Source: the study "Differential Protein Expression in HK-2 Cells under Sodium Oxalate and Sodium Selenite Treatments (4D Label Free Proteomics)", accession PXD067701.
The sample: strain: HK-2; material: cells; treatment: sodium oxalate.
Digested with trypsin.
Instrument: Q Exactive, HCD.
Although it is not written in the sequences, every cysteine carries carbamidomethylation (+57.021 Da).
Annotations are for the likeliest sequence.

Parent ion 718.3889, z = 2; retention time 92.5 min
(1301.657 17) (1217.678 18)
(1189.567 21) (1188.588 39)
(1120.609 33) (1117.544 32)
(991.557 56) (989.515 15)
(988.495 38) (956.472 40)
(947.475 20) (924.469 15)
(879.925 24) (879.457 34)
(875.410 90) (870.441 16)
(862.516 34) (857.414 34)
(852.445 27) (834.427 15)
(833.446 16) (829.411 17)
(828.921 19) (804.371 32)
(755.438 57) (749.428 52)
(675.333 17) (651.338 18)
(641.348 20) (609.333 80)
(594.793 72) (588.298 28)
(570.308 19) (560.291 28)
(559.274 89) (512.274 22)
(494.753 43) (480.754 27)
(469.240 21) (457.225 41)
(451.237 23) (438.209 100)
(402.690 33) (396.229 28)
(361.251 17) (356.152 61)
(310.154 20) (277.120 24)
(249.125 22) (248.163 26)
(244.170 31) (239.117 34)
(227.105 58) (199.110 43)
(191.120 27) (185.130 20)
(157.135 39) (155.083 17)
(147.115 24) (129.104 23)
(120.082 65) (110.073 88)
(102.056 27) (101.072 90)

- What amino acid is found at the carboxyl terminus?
  Lysine (K)

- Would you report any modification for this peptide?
  No modification to report.

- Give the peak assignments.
  - 102.056: imm(E)
- 120.082: imm(F)
- 129.104: y1-18
- 147.115: y1
- 191.120: a2
- 248.163: y2
- 361.251: y3
- 609.333: y11^2
- 749.428: y7
- 862.516: y8
- 991.557: y9
- 1120.609: y10
- 1188.588: b11
- 1217.678: y11

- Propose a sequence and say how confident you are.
  FAPEEISAMVLTK - secure

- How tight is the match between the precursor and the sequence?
  Theory gives m/z 718.3787; the error is then +14.2 ppm.

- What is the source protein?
  Endoplasmic reticulum chaperone BiP (HSPA5, P11021), residues 140 to 152.

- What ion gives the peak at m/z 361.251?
  Ion y3 is the peak at m/z 361.251: the last 3 residues (LTK), charge 1+.

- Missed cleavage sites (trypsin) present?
  No missed cleavages.